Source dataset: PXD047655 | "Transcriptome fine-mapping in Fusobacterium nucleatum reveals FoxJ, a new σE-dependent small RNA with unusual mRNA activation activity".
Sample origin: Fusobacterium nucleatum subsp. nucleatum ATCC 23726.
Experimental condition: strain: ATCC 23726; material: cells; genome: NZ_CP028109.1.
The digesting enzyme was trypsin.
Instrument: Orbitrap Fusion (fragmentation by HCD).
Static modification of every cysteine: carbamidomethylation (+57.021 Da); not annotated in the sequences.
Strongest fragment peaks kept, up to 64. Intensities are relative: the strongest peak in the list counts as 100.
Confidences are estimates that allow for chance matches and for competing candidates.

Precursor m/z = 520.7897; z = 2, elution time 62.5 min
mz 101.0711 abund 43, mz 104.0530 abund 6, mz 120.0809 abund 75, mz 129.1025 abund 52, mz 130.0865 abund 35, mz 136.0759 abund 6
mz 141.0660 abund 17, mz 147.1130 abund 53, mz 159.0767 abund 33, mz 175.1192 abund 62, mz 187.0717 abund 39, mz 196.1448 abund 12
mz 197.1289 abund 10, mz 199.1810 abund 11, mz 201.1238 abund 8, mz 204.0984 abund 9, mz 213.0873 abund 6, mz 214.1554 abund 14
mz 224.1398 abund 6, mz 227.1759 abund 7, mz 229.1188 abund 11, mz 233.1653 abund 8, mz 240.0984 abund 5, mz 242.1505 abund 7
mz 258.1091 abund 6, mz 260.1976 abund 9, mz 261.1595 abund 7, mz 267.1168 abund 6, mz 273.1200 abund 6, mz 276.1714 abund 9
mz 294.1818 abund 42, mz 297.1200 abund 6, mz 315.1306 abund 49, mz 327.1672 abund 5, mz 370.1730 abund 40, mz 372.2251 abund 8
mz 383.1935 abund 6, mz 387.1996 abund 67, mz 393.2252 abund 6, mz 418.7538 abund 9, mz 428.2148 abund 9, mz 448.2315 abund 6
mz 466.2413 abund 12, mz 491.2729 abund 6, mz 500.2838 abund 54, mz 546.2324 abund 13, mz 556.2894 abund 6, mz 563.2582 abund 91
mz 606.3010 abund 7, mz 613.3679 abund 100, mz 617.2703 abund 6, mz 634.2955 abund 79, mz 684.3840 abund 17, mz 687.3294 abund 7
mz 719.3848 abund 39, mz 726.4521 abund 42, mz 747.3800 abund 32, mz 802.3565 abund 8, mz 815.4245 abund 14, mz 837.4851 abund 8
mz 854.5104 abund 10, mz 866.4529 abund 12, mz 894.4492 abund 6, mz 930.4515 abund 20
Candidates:
1. GEQIIIPDR, probability 0.99
Elemental formula: C45H77N13O15
Mass error: -1.3 ppm
Intensity explained: 40%
Bonds covered: 6 of 8
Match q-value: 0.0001
Protein: SH3b domain-containing protein (HMPREF0397_0745, D5RC10)
Residues: 197-205
Species: Fusobacterium nucleatum
Annotation: 613.3679 y5, 387.1996 y3, 175.1192 y1, 500.2838 y4, 315.1306 b3, 101.0711 Imm-Q, 726.4521 y6, 370.1730 y3-17, 187.0717 b2, 159.0767 a2, 854.5104 y7, 428.2148 b4, 418.7538 y7-18^2+, 837.4851 y7-17, 297.1200 b3-18, 273.1200 y2-17